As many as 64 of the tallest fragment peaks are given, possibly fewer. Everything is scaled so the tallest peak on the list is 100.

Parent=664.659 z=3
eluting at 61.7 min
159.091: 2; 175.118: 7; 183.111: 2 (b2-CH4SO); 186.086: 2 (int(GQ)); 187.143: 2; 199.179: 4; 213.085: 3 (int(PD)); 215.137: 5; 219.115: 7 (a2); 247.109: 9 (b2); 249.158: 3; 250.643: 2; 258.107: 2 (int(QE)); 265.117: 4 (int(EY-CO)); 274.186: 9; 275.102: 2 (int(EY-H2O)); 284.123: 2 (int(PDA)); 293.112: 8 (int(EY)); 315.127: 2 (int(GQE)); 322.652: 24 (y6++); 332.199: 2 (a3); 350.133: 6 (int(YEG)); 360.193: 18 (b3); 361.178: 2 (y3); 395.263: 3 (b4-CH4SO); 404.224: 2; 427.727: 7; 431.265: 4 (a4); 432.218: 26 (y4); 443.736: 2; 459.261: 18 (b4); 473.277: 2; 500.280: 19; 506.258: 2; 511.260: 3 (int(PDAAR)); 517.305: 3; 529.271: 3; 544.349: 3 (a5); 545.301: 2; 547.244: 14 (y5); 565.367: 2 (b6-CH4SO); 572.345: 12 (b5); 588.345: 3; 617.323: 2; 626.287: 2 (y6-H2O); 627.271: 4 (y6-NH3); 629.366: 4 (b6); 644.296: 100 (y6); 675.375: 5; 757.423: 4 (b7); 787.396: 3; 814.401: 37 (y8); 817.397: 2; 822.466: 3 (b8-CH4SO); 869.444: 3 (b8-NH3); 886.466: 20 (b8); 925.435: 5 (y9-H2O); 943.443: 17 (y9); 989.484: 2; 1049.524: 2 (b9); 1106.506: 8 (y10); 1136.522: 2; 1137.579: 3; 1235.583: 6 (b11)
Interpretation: M[Oxidation]VLVLGQEYEGLPDAARD (confidence 99%)
Molecular formula: C86H138N22O30S
Cleavages seen: 14 of 17
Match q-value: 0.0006
Neutral mass: 1990.955 Da
Termini: one end was not made by the enzyme

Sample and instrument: Proteolytic enzyme: trypsin. The instrument in this experiment was Orbitrap Fusion Lumos; ions were fragmented by HCD.